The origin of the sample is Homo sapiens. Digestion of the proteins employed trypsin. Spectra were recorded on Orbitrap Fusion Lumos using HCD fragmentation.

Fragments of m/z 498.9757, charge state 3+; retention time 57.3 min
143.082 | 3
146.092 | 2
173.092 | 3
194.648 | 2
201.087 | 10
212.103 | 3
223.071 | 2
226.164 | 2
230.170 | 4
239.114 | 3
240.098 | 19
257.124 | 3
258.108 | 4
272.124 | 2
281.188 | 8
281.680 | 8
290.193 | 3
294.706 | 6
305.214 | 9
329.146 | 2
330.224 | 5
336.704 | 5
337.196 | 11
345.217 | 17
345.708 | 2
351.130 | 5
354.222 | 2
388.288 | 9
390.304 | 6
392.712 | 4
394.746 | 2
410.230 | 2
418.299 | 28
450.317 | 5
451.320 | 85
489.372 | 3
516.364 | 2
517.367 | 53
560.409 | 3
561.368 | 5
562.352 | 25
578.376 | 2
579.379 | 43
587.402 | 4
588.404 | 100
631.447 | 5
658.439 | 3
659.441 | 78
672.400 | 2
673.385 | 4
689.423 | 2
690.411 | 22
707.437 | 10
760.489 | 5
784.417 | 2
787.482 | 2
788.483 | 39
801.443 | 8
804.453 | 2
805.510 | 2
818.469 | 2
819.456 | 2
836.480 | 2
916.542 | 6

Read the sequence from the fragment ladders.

The precursor's neutral mass is 1493.905 Da, given m/z 498.9757 and charge 3+.

Here is the y series, read from the C-terminus and starting from water plus a proton (19.018):
y1 451.320: +432.302 = K(+304.21)
y2 579.379: +128.059 = Q
y3 707.437: +128.058 = Q
y4 836.480: +129.043 = E
End of the y ladder to MH+: 658.43 = residues left unassigned

b series read N-terminus first; origin at a proton (1.007):
b1 418.299: +417.292 = L/I with the terminal +304.21
b2 517.367: +99.068 = V
b3 588.404: +71.037 = A
b4 659.441: +71.037 = A
b5 788.483: +129.042 = E
b6 916.542: +128.059 = Q
MH+ less water exceeds the last b ion by 560.36, corresponding to maybe K(+304.21) + Q; order not shown

Calculated mass 1493.906 Da; matched peptide [TMTpro]-LVAAEQQK[TMTpro]. The masses do not tell L from I, so that choice is not read from the ladders.

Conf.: 0.99
Interpreted peaks: b3 at 588.404, y1 at 451.320, b4 at 659.441, b2 at 517.367, y2 at 579.379, b5 at 788.483, b1 at 418.299, y2-NH3 at 562.352, y3-NH3 at 690.411, int(EQ-H2O) at 240.098, y3 at 707.437, int(AE) at 201.087, intact tag at 305.214, y2-NH3^2 at 281.680, b6 at 916.542, a1 at 390.304, y2-H2O at 561.368, a4 at 631.447, a5 at 760.489, int(EQ) at 258.108, int(QQ) at 257.124, int(AE-CO) at 173.092, a3 at 560.409, int(AA) at 143.082, a2 at 489.372, y2^2 at 290.193, y4-H2O at 818.469, int(AAE) at 272.124, y4 at 836.480, y3-H2O at 689.423, y1^2 at 226.164, y4-NH3 at 819.456, y3^2 at 354.222, y3-NH3^2 at 345.708, y4-NH3^2 at 410.230, int(AEQ) at 329.146